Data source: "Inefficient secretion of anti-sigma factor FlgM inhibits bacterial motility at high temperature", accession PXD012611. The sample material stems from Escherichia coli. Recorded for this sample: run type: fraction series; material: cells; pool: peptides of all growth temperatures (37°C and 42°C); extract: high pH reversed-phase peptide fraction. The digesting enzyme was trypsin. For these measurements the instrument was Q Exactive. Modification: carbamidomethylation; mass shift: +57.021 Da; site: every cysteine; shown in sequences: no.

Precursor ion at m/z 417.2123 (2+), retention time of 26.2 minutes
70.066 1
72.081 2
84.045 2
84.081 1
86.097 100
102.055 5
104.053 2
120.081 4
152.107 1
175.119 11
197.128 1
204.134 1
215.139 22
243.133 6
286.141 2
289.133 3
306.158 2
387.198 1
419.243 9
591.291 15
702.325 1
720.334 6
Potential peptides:
1. LEGDLMR: 0.99
Formula: C34H60N10O12S; Precursor mass error: -1.5 ppm; Bonds covered: 5 of 6; From protein: Antigen 43 (flu, P39180); Position in protein: 778-784; Organism: Escherichia coli
Annotated peaks:
175.119 → y1
306.158 → y2
419.243 → y3
591.291 → y5
720.334 → y6
243.133 → b2
289.133 → y2-NH3
702.325 → y6-H2O
215.139 → a2
286.141 → GDL internal
84.045 → immonium E-H2O
86.097 → immonium L/I
102.055 → immonium E
104.053 → immonium M